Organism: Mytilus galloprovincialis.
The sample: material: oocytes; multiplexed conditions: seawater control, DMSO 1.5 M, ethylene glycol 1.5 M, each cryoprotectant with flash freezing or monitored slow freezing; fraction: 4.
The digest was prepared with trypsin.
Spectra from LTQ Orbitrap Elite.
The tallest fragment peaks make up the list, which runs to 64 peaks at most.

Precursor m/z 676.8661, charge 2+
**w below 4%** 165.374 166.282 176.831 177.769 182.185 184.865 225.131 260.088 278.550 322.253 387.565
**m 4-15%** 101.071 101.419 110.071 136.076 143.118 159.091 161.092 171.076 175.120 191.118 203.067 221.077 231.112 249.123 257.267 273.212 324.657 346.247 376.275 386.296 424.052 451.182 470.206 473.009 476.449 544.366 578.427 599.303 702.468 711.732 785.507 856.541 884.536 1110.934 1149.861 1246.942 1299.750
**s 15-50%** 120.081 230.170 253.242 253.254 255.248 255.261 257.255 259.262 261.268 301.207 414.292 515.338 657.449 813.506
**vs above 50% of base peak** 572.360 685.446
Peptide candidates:
#1 [TMT6plex]-AITGIQAFTSD (prob. 99%)
Theoretical neutral mass: 1351.7186 Da
Precursor error: -0.7 ppm
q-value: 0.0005
From protein: glutaryl-CoA dehydrogenase (ETF) (MGAL_10B089343, A0A8B6GA42)
Ion assignments: 221.077 (y2 +SD) | 301.207 (b1 +[TMT6plex]-A) | 414.292 (b2 +I) | 515.338 (b3 +T) | 572.360 (b4 +G) | 685.446 (b5 +I) | 813.506 (b6 +Q) | 884.536 (b7 +A) | 203.067 (y2-H2O) | 451.182 (y4-H2O) | 273.212 (a1) | 386.296 (a2) | 544.366 (a4) | 657.449 (a5) | 785.507 (a6) | 856.541 (a7) | 231.112 (int. FT-H2O) | 249.123 (int. FT) | 101.071 (Q immonium) | 120.081 (F immonium) | 230.170 (intact tag)